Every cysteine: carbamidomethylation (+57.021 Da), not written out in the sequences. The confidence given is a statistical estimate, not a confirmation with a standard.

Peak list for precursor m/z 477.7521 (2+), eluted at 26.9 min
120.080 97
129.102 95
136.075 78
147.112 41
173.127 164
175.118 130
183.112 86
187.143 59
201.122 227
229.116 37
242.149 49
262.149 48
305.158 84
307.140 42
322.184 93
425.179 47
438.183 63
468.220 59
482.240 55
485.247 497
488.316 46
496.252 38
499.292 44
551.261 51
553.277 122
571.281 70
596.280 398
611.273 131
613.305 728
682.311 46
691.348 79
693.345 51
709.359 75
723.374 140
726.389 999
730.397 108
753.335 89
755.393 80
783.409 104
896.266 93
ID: EVLQYFR [confident]
Bond coverage: 5 of 6
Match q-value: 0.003
Neutral mass: 953.490 Da
Fragment assignments:
y1 175.118
y2 322.184
y3 485.247
y4 613.305
y5 726.389
b2 229.116
y2-NH3 305.158
y3-NH3 468.220
y4-NH3 596.280
y5-NH3 709.359
a2 201.122
internal LQ 242.149
imm. F 120.080
imm. Y 136.075

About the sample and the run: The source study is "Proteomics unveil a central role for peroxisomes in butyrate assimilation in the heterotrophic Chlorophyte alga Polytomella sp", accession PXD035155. Species of origin: Polytomella sp. SAG 198.80. Sample conditions: strain: SAG 198.80; material: cells; medium: HAP medium with acetate (1 gC/L); time: exponential growth phase. Digestion enzyme: trypsin. Acquired on Q Exactive HF.